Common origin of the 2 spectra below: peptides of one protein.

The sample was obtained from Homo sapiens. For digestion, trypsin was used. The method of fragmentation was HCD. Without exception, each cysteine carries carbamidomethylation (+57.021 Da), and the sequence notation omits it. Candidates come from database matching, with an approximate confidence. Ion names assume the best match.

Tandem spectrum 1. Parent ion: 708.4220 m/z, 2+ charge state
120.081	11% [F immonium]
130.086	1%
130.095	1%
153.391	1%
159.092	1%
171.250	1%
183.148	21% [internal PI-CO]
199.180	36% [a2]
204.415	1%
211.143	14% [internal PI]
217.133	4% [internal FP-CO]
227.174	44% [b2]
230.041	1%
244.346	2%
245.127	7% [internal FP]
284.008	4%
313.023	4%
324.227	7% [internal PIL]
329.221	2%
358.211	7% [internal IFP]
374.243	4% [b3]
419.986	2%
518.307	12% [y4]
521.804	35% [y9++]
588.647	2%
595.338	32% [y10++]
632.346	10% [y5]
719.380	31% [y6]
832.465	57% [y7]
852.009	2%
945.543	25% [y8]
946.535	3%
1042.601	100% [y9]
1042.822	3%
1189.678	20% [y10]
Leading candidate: IIFPILSNPVFR
Probability correct: 99%

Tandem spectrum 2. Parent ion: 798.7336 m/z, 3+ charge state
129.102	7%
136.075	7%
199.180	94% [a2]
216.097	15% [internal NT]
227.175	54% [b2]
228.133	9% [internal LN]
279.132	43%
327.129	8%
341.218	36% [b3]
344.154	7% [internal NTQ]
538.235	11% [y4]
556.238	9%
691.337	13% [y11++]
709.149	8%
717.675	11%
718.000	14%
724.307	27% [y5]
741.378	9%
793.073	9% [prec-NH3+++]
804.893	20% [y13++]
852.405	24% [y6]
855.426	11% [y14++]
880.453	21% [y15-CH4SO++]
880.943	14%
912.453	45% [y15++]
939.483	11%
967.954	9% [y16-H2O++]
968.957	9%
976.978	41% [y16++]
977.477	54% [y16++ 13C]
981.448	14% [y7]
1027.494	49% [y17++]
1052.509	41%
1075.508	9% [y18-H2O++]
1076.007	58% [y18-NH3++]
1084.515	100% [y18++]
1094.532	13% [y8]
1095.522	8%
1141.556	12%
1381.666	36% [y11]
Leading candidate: ILNTENTQVSSIIEKWSM[+15.9949]ER
Probability correct: 99%

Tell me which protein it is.
Glutamate receptor ionotropic, kainate 2 (GRIK2, Q13002).

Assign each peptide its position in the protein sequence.
IIFPILSNPVFR (3-14), ILNTENTQVSSIIEKWSMER (281-300).

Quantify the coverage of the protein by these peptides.
32 out of 908 residues (4%).